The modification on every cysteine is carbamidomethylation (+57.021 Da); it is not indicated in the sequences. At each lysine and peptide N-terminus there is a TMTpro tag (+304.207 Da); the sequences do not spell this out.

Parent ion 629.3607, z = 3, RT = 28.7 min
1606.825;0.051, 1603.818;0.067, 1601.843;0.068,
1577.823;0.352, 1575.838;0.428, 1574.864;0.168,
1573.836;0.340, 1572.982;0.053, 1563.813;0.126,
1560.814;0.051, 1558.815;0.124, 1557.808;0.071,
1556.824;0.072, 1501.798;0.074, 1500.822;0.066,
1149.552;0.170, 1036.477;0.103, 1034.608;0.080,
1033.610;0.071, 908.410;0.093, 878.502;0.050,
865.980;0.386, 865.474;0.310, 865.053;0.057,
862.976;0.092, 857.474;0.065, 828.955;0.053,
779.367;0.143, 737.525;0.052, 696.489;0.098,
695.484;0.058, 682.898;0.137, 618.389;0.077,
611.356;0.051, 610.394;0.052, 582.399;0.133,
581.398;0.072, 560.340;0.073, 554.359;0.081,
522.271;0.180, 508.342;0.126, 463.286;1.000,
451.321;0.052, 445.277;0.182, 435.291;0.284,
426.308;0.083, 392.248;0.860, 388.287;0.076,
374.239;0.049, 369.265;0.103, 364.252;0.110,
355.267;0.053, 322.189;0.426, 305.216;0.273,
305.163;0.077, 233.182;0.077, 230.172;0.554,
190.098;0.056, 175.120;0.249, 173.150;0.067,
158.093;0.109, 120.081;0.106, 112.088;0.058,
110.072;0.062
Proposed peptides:
1. KLQEQEAEFR (99%)
Mods: only the fixed ones | Molecular formula: C71[13C]14H138N18[15N]4O25 | Share of listed intensity explained: 23% | Cleavages seen: 8 of 9 | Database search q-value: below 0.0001 | From protein: Rootletin (Crocc, Q8CJ40) | Protein positions: 1352-1361 | Protein's organism: Mus musculus
Fragment ions: imm. R-NH3 (112.09), imm. F (120.08), y1-NH3+ (158.09), y1+ (175.12), y2-NH3+ (305.16), tag ion (305.22), y2+ (322.19), b1++ (369.27), y4+ (522.27), b4++ (554.36), b5++ (618.39), b1+ (737.53), y6+ (779.37), y7+ (908.41), y8+ (1036.48), y9+ (1149.55)

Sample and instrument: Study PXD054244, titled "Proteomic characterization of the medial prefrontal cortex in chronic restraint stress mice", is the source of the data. This one is from Mus musculus. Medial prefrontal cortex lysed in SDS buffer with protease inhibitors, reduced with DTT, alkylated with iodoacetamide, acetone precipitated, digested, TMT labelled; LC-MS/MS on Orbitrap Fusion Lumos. Recorded for this sample: material: medial prefrontal cortex. Protein digestion was performed with trypsin. Instrument for these spectra: Orbitrap Fusion Lumos.